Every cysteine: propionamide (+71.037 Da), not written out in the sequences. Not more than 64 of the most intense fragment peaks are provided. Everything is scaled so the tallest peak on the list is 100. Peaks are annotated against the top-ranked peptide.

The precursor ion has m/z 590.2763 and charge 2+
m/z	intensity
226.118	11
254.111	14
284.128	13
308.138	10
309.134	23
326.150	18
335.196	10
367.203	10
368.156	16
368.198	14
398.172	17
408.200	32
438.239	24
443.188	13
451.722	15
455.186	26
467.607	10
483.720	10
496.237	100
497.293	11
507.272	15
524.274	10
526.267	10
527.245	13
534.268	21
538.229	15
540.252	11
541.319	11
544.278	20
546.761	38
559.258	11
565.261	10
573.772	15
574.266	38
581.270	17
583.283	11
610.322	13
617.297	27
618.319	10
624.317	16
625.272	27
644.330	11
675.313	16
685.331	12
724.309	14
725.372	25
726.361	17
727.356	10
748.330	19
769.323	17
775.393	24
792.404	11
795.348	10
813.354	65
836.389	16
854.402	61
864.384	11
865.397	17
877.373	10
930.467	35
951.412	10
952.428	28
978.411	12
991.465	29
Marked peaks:
| m/z | ion |
|---|---|
| 367.203 | y(3) |
| 438.239 | y(4) |
| 624.317 | y(5) |
| 725.372 | y(6) |
| 854.402 | y(7) |
| 991.465 | y(8) |
| 496.237 | y(8)++ |
| 546.761 | y(9)++ |
| 326.150 | b(3) |
| 455.186 | b(4) |
| 813.354 | b(7) |
| 836.389 | y(7)-H2O |
| 308.138 | b(3)-H2O |
| 538.229 | b(5)-H2O |
| 724.309 | b(6)-H2O |
| 795.348 | b(7)-H2O |
| 398.172 | b(7)-H2O++ |
| 581.270 | precursor-H2O++ |
| 368.156 | int. THE |
Rank 1: STHETWAYGK
Chance of being right: 99%
Next best: none
Modifications: none
Intensity explained: 43%
Cleavages seen: 7 of 9
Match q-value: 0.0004
Species: Homo sapiens
Order taken from the database: Y8-K10

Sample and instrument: The biological source of the sample is Homo sapiens. Experimental condition: material: cerebral cortex; clinical group: Alzheimer disease; extract: sarkosyl-insoluble fraction. Proteins were cut into peptides with trypsin. The data come from timsTOF Pro.